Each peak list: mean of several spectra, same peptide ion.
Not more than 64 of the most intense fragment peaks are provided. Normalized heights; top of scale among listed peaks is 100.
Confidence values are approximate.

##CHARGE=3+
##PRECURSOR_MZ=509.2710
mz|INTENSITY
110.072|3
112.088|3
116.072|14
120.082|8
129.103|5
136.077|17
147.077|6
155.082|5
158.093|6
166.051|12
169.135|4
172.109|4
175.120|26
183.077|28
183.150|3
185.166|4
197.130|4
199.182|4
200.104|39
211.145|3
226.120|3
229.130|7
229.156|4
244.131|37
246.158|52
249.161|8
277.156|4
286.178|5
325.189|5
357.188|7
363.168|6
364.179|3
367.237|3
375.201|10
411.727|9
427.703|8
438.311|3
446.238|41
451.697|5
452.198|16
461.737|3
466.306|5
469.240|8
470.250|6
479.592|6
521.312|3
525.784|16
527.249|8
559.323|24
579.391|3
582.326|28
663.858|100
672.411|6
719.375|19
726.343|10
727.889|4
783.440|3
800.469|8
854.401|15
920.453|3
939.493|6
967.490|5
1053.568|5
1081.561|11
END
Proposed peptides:
1. AQYLIDQLLAEAR with a sodium ion in place of a proton (+21.982 Da); the site is not settled - secure
Protein: Pyruvate dehydrogenase E1 component (aceE, P0AFG8) | Organism: Escherichia coli
Assignments: 175.12 (y1); 246.16 (y2); 375.20 (y3); 446.24 (y4); 559.32 (y5); 672.41 (y6); 800.47 (y7); 469.24 (y8^2); 525.78 (y9^2); 582.33 (y10^2); 663.86 (y11^2); 727.89 (y12^2); 200.10 (b2); 363.17 (b3); 726.34 (b6); 854.40 (b7); 967.49 (b8); 158.09 (y1-17); 229.13 (y2-17); 357.19 (y3-18); 783.44 (y7-17); 920.45 (y8-17); 719.38 (y12-17^2); 183.08 (b2-17); 172.11 (a2); 939.49 (a8); 249.16 (internal YL-28); 277.16 (internal YL); 527.25 (internal YLID(+21.98)); 112.09 (immonium R-17); 136.08 (immonium Y)

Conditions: The origin of the sample is Escherichia coli. For these spectra the fragmentation method was HCD.